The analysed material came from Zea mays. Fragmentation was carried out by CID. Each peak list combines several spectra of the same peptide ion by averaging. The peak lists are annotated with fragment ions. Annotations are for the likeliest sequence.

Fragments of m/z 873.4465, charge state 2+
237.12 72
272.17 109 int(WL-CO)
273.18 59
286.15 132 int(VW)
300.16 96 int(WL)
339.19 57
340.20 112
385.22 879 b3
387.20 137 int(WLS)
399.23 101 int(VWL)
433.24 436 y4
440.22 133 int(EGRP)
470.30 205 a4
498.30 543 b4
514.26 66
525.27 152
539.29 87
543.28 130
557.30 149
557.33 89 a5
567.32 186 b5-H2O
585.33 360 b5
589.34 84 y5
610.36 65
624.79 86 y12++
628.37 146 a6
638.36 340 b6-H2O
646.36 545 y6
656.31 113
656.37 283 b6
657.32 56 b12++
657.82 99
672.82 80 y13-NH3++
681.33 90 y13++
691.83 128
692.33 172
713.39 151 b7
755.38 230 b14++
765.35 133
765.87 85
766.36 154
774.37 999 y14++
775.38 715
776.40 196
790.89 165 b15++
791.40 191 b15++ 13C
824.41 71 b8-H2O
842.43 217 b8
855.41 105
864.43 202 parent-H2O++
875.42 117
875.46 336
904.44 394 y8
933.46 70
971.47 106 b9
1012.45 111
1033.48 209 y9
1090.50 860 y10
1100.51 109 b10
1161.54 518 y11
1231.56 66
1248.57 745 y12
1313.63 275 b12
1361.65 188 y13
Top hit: VVWLSAGEEEGRPVAF [very strong, 99%]
Molecular formula: C80H120N20O24
Calculated mass: 1744.8784 Da
Cleavages seen: 13 of 15